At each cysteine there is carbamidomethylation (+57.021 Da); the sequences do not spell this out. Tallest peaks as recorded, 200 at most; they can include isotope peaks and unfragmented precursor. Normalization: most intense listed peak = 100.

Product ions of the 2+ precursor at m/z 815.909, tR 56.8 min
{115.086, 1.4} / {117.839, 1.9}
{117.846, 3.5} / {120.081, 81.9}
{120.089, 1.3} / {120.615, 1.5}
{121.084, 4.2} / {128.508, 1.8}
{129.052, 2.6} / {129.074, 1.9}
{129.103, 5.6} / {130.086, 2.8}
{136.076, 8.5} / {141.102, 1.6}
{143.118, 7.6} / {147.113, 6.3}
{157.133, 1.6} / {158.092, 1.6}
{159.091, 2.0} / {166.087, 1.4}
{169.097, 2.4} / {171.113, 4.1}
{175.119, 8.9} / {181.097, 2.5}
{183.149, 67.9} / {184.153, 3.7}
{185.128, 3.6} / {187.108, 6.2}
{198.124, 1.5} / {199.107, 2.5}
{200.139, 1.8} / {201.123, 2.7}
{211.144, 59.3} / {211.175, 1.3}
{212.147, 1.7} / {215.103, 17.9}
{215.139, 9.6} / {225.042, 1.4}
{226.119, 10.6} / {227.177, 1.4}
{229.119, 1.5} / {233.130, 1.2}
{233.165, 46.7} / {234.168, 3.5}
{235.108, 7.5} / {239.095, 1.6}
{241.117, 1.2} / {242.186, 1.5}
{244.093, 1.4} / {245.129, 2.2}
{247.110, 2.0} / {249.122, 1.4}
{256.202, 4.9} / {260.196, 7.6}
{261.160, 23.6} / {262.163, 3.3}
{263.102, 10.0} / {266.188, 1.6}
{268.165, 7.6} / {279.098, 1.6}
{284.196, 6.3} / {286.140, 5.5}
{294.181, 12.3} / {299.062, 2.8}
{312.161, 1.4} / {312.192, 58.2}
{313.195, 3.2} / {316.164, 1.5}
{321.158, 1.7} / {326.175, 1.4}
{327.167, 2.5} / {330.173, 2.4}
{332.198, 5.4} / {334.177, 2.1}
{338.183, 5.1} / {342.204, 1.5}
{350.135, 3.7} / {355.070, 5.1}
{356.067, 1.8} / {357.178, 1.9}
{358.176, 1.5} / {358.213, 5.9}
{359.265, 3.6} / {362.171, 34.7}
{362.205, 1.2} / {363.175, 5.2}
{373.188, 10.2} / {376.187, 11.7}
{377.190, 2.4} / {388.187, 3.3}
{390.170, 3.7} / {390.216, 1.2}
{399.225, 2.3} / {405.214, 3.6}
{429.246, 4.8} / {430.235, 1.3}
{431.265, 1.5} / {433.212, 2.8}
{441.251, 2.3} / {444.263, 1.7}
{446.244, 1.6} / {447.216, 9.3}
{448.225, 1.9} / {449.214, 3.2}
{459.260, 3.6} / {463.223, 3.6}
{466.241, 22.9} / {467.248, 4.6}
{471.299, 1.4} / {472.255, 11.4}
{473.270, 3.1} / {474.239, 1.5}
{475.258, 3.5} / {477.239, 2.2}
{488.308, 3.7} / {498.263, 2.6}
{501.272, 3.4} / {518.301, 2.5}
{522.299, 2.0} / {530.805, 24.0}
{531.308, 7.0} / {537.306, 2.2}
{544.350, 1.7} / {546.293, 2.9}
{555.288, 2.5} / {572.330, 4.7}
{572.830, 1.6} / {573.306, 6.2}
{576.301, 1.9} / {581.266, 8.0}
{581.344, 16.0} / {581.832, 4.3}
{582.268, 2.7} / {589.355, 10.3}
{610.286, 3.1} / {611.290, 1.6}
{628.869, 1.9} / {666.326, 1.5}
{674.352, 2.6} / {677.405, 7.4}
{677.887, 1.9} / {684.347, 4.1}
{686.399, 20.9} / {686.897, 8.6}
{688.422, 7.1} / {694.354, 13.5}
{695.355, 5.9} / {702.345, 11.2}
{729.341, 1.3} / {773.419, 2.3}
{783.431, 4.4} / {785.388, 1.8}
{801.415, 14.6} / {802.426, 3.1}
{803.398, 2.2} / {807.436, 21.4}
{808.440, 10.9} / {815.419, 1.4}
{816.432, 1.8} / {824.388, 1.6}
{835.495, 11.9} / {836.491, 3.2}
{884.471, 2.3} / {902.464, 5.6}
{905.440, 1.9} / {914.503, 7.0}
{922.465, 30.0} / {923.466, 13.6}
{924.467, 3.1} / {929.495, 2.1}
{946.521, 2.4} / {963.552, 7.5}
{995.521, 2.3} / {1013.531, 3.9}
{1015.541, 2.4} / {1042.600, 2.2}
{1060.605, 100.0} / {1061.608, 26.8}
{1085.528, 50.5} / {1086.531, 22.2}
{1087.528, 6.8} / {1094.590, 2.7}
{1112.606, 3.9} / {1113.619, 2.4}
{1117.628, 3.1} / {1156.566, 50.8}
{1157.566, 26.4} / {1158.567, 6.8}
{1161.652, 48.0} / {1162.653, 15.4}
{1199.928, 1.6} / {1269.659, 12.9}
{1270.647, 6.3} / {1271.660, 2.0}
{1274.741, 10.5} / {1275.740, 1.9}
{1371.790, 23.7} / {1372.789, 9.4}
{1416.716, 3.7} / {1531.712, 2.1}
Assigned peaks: [(120.081, "imm. F"), (121.084, "imm. F+i"), (136.076, "imm. Y"), (158.092, "y1-NH3"), (175.119, "y1"), (187.108, "a2"), (215.103, "b2"), (321.158, "y2-NH3"), (332.198, "int(FLA)"), (334.177, "a3"), (338.183, "y2"), (342.204, "int(DIL)"), (350.135, "int(AYD)"), (357.178, "int(LDQ)"), (362.171, "b3"), (363.175, "b3+i"), (376.187, "int(DFL)"), (377.190, "int(DFL)+i"), (449.214, "y3-NH3"), (463.223, "int(LAYD)"), (466.241, "y3"), (467.248, "y3+i"), (475.258, "b4"), (518.301, "a5"), (546.293, "b5"), (581.266, "y4"), (582.268, "y4+i"), (694.354, "y5"), (695.355, "y5+i"), (807.436, "y6"), (808.440, "y6+i"), (824.388, "b7"), (905.440, "y7-NH3"), (922.465, "y7"), (923.466, "y7+i"), (924.467, "y7+2i"), (1085.528, "y8"), (1086.531, "y8+i"), (1087.528, "y8+2i"), (1156.566, "y9"), (1157.566, "y9+i"), (1158.567, "y9+2i"), (1269.659, "y10"), (1416.716, "y11")]
Peptide call: VDFLAYDILDQYR
Chance of being right: 99%
Molecular formula: C76H111N17O23
Bonds covered: 11 of 12
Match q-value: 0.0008
Peptide ends: one end was not made by the enzyme

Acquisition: Sample conditions: genotype: wild type; material: liver. Digestion enzyme: trypsin. Fragmentation used: HCD.